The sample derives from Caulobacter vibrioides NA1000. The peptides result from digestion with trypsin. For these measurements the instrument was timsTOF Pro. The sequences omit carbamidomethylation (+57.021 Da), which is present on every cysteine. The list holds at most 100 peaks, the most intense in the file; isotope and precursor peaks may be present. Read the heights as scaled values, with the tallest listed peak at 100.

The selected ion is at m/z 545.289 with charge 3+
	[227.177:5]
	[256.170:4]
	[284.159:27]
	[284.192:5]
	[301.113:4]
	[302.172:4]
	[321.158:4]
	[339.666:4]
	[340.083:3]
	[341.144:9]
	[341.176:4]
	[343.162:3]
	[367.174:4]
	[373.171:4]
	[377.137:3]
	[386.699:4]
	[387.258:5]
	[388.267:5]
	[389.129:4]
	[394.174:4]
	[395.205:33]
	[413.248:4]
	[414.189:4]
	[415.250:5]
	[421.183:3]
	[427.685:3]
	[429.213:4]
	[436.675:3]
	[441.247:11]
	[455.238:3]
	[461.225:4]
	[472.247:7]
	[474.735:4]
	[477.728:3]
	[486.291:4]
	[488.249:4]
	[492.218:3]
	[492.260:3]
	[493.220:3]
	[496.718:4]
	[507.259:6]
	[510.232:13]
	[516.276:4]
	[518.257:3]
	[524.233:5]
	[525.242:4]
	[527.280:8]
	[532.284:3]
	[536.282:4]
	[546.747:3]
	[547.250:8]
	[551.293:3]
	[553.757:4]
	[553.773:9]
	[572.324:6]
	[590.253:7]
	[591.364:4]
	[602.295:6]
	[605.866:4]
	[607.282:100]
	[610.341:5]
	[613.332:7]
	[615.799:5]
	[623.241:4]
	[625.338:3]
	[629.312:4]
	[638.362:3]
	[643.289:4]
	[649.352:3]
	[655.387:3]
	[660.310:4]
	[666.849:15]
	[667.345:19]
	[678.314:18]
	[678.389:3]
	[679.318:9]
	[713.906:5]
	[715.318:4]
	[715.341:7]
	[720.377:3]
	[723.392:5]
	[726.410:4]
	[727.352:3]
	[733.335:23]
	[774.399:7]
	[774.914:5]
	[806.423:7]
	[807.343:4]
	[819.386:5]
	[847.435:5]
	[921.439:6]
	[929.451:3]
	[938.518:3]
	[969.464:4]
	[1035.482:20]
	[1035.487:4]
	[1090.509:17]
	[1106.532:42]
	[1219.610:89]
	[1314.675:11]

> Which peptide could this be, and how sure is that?
STLILANDKAPN[+0.9840]GYR (very high, 99%)

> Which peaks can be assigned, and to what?
227.177 int. LI
284.159 b3-H2O
301.113 int. AND
302.172 b3
321.158 y2-NH3
339.666 y6 2+
341.144 int. APN[+0.9840]G
387.258 a4
395.205 y3
415.250 b4
429.213 int. ANDK
461.225 y8 2+
492.218 y4-H2O
510.232 y4
516.276 y14 3+
518.257 y9 2+
553.757 y10 2+
590.253 y5-NH3
607.282 y5
666.849 y12 2+
667.345 y12 2+ isotope
678.314 y6
679.318 y6 isotope
723.392 y13 2+
806.423 y7
921.439 y8
938.518 b9-H2O
1035.487 y9
1106.532 y10
1219.610 y11
1314.675 y12-H2O